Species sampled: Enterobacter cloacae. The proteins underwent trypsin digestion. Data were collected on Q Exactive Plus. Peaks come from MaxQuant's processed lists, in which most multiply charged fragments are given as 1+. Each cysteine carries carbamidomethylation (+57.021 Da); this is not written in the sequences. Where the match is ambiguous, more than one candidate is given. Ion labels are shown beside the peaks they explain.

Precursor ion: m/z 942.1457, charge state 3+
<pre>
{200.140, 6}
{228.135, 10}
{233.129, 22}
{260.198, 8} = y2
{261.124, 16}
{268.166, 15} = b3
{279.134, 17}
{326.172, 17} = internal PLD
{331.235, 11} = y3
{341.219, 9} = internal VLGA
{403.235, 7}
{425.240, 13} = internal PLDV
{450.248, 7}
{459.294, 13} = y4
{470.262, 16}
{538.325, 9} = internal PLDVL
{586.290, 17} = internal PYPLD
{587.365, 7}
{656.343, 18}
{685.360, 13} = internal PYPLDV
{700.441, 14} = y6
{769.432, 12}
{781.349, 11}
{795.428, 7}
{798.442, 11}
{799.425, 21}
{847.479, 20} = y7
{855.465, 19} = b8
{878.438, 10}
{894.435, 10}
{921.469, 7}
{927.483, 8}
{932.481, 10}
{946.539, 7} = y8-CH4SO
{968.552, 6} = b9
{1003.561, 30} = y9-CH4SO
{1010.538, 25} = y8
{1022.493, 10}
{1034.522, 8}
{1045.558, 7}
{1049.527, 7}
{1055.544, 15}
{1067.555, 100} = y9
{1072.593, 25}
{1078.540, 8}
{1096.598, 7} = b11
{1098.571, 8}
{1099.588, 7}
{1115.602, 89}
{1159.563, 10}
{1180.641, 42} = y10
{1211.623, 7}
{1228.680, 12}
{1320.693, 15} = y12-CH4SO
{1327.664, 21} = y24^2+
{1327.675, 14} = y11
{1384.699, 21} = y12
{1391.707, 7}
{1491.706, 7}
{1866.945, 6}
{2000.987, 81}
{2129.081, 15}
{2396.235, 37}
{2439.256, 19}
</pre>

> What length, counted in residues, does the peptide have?
26 residues long.

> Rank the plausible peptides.
VAPYPLDVLGAESQGM[Oxidation]IGYM[Oxidation]LQQALK
Est. probability: 0.99
Not ruled out: none found

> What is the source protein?
Carbamate kinase (EGK68_05535, A0A3R8Z5H1), residues 71 to 96; number of other genes with the same peptide: 3.

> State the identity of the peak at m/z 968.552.
What appears at m/z 968.552 is b9, namely the first 9 residues (VAPYPLDVL), charge 1+.

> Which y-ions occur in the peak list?
y2, y3, y4, y6, y7, y8, y9, y10, y11, y12 and y24.